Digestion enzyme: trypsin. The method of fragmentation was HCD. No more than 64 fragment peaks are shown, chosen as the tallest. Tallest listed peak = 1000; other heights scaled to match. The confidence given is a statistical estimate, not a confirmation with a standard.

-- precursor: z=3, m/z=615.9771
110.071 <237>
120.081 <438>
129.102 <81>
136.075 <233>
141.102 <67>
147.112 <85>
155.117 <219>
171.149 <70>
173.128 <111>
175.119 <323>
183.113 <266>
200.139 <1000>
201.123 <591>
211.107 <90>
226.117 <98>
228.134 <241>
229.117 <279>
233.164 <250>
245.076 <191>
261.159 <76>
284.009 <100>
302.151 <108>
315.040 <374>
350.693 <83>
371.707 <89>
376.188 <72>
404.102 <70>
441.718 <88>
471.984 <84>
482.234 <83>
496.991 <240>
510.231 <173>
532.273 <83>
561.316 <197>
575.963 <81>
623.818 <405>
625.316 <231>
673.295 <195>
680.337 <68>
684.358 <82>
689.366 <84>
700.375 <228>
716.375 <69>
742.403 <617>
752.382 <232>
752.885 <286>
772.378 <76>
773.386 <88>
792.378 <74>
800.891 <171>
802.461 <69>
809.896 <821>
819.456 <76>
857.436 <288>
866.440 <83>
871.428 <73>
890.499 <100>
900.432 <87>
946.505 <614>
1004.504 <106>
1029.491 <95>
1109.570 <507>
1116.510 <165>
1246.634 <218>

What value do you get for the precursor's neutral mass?
1844.909 Da, obtained as 3 × (m/z − 1.00728).

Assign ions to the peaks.
110.071: imm. H, 136.075: imm. Y, 173.128: internal-SI-CO, 175.119: y1, 183.113: internal-SI-H2O, 200.139: a2, 201.123: internal-SI, 211.107: b2-NH3, 228.134: b2, 229.117: internal-LD, 441.718: b8-H2O^2+, 561.316: y4, 623.818: y10^2+, 689.366: y5, 752.382: y13^2+, 752.885: y13^2+ isotope, 800.891: y14-H2O^2+, 802.461: y6, 809.896: y14^2+, 857.436: y15-H2O^2+, 866.440: y15^2+, 900.432: b8, 946.505: y8, 1109.570: y9, 1246.634: y10

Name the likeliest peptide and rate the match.
NLDGSIHYGSLQSWLR
Reliability: 99%
Other contenders: none found